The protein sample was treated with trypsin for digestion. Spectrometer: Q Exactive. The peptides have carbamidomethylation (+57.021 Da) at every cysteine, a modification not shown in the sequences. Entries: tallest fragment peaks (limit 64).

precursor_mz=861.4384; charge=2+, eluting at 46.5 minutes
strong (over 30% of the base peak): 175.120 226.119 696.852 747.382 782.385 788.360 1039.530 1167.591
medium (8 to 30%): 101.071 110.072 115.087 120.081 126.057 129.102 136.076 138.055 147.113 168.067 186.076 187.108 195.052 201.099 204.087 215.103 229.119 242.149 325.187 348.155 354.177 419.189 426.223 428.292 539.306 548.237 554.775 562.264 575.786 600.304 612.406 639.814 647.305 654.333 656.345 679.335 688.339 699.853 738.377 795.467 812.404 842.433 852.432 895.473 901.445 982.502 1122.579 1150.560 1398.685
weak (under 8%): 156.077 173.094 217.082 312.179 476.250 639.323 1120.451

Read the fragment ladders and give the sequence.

With a charge of 2+, the precursor at m/z 861.4384 amounts to 1720.862 Da as a neutral molecule.

Series: y; read from: C-terminus; start: water plus a proton (19.018):
y1 175.120: +156.102 = R
y2 312.179: +137.059 = H
y3 426.223: +114.044 = N
y4 539.306: +113.083 = L/I
y5 654.333: +115.027 = D
y6 782.385: +128.052 = Q
y7 895.473: +113.088 = L/I
y8 982.502: +87.029 = S
y9 1039.530: +57.028 = G
y10 1167.591: +128.061 = Q
Subtracting the last y ion from MH+: 554.28 = a gap (residues unknown)

What the steps support is [554.28 Da]QGSLQDLNHR; they leave the rest open. Each L may be isoleucine.

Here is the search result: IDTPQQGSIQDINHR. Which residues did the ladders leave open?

The gap of 554.28 is IDTPQ, calculated 554.270.
Its calculated mass is 1720.849 Da, and the precursor gives 1720.862.

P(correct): 0.90
Peak assignments: y1 at 175.12, y2 at 312.18, y3 at 426.22, y4 at 539.31, y5 at 654.33, y6 at 782.39, y7 at 895.47, y8 at 982.50, y9 at 1039.53, y10 at 1167.59, y12++ at 696.85, y13++ at 747.38, b2 at 229.12, y10-NH3 at 1150.56, y10-NH3++ at 575.79, y11-H2O++ at 639.32, y11-NH3++ at 639.81, y12-NH3++ at 688.34, y13-H2O++ at 738.38, precursor-H2O++ at 852.43, int DT at 217.08, int PQ at 226.12, int IQ at 242.15, int PQQ at 354.18, imm Q at 101.07, imm H at 110.07